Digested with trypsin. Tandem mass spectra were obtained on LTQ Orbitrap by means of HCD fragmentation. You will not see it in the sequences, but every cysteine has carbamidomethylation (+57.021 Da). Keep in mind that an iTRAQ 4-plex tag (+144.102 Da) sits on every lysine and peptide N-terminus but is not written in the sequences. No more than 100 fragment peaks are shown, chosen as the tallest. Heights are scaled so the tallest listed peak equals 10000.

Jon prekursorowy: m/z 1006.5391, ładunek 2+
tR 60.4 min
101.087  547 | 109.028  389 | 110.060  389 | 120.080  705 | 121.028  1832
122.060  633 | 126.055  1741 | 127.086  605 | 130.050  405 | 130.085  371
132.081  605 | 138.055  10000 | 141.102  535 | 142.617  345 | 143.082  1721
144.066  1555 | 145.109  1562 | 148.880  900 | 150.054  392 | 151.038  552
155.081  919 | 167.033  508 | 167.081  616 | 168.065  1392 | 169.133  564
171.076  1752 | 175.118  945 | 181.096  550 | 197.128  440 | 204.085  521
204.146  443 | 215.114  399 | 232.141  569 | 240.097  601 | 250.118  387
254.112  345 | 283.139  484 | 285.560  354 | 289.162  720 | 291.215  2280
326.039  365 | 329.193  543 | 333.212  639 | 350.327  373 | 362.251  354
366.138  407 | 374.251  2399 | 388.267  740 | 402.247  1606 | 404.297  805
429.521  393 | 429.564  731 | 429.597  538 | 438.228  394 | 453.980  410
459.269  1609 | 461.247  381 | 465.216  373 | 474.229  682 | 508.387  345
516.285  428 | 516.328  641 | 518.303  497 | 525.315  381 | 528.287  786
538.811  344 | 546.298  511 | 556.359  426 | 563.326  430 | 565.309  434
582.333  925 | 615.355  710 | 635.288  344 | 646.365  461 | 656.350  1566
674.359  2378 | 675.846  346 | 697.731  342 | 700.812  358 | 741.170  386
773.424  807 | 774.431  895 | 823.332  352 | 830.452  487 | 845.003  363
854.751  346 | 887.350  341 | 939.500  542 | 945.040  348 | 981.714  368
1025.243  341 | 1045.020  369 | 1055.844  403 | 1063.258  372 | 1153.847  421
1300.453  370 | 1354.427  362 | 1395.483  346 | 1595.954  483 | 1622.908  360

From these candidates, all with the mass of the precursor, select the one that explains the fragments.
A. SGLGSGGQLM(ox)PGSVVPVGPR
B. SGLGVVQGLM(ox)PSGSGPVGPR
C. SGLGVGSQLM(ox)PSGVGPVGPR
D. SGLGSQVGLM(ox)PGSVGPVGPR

SGLGSQVGLM(ox)PGSVGPVGPR, candidate D.

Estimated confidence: high
Marked peaks: {"145.109": "intact tag", "175.118": "y(1)", "204.146": "a(1)", "232.141": "b(1)", "289.162": "b(2)", "329.193": "y(3)", "374.251": "a(3)", "402.247": "b(3)", "459.269": "b(4)", "518.303": "a(5)", "525.315": "y(5)", "528.287": "b(5)-H2O", "546.298": "b(5)", "565.309": "y(6)-NH3", "582.333": "y(6)", "646.365": "a(6)", "656.350": "b(6)-H2O", "674.359": "b(6)", "773.424": "b(7)", "830.452": "b(8)"}